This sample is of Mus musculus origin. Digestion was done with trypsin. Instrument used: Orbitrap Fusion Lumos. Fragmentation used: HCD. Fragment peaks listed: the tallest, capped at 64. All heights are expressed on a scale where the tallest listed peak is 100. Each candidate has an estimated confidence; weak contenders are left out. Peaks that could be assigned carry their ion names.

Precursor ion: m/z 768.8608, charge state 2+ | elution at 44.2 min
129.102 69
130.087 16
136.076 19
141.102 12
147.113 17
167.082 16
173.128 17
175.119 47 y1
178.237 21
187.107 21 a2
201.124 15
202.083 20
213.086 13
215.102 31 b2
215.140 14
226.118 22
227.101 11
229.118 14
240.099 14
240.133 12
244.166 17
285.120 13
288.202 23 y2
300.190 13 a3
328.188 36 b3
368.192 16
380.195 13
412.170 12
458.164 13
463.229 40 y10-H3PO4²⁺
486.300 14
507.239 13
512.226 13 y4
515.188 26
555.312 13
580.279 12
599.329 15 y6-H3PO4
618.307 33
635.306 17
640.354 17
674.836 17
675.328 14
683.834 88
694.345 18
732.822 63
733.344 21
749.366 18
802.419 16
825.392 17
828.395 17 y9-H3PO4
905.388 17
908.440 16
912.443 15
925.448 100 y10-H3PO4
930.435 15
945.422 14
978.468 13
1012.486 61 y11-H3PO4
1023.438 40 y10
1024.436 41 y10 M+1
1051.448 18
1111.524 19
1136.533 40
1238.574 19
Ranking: {"VDIVSPGGDNAGS(+79.97)LR": "confident"}
Modifications: phosphorylation on S13 | Bond coverage: 6 of 14 | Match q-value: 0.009 | Protein match: G protein-regulated inducer of neurite outgrowth 1 (Gprin1, Q3UNH4) | Location: 178-192 | Observed mass: 1535.707 Da